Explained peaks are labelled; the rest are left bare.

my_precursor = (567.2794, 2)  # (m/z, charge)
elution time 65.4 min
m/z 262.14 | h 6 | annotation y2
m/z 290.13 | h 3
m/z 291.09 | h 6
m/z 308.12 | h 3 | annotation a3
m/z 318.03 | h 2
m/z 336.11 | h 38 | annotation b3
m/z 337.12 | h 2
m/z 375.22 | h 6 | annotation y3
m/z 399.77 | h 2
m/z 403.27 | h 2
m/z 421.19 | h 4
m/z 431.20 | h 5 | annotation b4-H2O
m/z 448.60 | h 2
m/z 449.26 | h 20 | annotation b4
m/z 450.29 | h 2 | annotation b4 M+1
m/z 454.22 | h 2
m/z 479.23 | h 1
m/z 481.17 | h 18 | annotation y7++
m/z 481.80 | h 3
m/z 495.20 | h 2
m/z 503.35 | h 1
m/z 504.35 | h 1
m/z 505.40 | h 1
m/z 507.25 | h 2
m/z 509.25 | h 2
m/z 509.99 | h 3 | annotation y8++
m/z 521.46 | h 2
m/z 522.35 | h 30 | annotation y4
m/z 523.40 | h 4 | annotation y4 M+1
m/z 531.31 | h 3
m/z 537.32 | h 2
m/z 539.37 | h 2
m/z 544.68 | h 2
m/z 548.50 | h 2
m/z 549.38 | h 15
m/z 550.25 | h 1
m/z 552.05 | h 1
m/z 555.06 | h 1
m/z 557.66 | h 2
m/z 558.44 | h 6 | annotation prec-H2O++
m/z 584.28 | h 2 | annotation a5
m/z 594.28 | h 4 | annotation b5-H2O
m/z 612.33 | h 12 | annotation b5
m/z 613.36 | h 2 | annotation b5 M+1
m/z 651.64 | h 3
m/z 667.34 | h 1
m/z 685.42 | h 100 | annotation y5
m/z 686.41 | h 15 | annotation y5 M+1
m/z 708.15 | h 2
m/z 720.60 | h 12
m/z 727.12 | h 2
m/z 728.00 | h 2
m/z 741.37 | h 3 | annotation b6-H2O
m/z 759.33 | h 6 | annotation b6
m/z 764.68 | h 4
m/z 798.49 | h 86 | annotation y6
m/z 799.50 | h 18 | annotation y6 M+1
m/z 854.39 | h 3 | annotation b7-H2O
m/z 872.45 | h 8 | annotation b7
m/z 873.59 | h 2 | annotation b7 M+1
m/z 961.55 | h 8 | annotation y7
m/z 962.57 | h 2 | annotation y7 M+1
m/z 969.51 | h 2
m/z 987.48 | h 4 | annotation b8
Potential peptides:
* DGYLYFLDK	0.99
Chemical formula: C55H76N10O16 | Share of listed intensity explained: 81% | Cleavages seen: 8 of 8 | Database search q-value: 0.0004 | Precursor neutral mass: 1132.544 Da

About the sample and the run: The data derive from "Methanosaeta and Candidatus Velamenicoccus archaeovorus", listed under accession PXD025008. The sample: run type: fraction series; organism: Methanosaeta and Candidatus Velamenicoccus archaeovorus (enrichment culture); material: cells; medium: methanogenic medium with limonene as carbon source; extract: 10 000 S pellet (10kS cells); fraction: gel slice 01. Protein digestion was performed with trypsin. Recorded with CID fragmentation (instrument: LTQ Orbitrap Velos). Fragment m/z values are accurate only to about 0.5.